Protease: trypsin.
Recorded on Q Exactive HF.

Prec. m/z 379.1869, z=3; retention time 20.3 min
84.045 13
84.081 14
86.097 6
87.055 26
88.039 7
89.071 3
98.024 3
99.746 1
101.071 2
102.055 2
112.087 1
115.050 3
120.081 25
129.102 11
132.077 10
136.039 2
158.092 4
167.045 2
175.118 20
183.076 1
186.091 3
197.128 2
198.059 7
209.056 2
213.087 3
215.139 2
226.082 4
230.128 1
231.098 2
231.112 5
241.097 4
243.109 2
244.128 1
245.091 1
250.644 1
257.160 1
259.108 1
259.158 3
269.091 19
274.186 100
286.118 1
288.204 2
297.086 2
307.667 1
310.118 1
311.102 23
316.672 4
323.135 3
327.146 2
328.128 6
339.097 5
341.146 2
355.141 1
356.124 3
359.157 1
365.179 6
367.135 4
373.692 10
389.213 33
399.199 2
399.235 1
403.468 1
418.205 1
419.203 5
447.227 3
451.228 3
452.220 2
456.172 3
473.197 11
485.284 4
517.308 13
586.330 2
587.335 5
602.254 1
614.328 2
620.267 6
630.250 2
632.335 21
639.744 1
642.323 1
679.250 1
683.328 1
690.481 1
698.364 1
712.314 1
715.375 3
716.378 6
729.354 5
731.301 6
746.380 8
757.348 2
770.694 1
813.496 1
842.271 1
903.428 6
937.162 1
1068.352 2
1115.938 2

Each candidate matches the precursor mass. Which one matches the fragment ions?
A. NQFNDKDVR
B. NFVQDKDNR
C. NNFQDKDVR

Best fit: A

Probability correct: 0.99
Ions assigned: y2 = 274.186 | y3 = 389.213 | a1 = 87.055 | imm. F = 120.081 | y5 = 632.335 | y1 = 175.118 | imm. K-NH3 = 84.081 | y4 = 517.308 | imm. Q-NH3 = 84.045 | internal-NDKD = 473.197 | y6^2 = 373.692 | y6 = 746.380 | imm. D = 88.039 | y6-NH3^2 = 365.179 | y6-NH3 = 729.354 | b2-NH3 = 226.082 | y5^2 = 316.672 | y1-NH3 = 158.092 | y4^2 = 259.158 | y7^2 = 447.227 | y5-H2O = 614.328 | b2 = 243.109 | imm. Q = 101.071 | imm. R-NH3 = 112.087 | y2-NH3 = 257.160 | y5-H2O^2 = 307.667 | internal-DK = 244.128 | internal-DKD = 359.157 | y4-NH3^2 = 250.644